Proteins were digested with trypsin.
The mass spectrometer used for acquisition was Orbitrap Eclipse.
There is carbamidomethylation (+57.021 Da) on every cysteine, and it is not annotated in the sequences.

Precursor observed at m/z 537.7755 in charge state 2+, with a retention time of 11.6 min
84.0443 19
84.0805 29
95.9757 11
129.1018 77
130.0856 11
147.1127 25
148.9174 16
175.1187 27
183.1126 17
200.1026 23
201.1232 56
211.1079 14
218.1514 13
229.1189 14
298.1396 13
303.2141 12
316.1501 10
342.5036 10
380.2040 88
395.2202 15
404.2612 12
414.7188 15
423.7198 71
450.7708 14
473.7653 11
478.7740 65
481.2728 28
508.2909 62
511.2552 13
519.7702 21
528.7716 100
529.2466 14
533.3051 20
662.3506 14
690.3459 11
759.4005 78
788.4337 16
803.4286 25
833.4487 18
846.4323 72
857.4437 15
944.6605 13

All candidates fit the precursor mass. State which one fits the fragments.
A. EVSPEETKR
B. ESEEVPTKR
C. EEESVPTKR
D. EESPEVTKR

It's A: EVSPEETKR.

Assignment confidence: very high
Fragment matches: 528.7716: precursor-H2O²⁺, 380.2040: y6²⁺, 759.4005: y6, 846.4323: y7, 423.7198: y7²⁺, 201.1232: a2, 84.0805: immonium K-NH3, 175.1187: y1, 533.3051: y4, 84.0443: immonium E-H2O, 414.7188: y7-H2O²⁺, 662.3506: y5, 229.1189: b2, 211.1079: b2-H2O, 298.1396: b3-H2O, 404.2612: y3, 303.2141: y2, 316.1501: b3